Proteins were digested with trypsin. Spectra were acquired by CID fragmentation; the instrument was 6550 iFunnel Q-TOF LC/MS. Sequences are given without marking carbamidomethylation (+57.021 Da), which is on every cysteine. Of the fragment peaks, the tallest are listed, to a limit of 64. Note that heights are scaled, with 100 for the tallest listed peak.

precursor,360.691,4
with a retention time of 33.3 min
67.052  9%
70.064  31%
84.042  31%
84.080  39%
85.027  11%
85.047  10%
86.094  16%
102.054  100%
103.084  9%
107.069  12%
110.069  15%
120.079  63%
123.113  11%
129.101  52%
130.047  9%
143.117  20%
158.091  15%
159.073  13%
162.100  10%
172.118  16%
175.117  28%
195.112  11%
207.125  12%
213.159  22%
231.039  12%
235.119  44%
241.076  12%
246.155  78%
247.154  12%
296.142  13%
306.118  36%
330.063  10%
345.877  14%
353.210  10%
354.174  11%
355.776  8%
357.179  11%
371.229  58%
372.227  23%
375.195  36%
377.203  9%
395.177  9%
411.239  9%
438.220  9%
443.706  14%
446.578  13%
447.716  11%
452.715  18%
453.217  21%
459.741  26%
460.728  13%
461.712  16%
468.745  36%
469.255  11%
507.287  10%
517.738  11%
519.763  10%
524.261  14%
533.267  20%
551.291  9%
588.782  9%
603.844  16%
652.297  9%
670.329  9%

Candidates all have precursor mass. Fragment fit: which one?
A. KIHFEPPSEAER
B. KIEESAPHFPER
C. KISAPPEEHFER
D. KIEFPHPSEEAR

D (KIEFPHPSEEAR). The number of matched b and y ions is 5 for A, 3 for B, 1 for C and 8 for D.

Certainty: highly likely, 90%
Matched peaks: 175.117 is y1; 246.155 is y2; 375.195 is y3; 296.142 is y5++; 461.712 is y8++; 357.179 is y9+++; 371.229 is b3; 468.745 is b8++; 533.267 is b9++; 158.091 is y1-NH3; 452.715 is y8-H2O++; 453.217 is y8-NH3++; 353.210 is b3-H2O; 459.741 is b8-H2O++; 524.261 is b9-H2O++; 588.782 is b10-H2O++; 70.064 is P immonium; 84.080 is K-NH3 immonium; 86.094 is L/I immonium; 102.054 is E immonium; 110.069 is H immonium; 120.079 is F immonium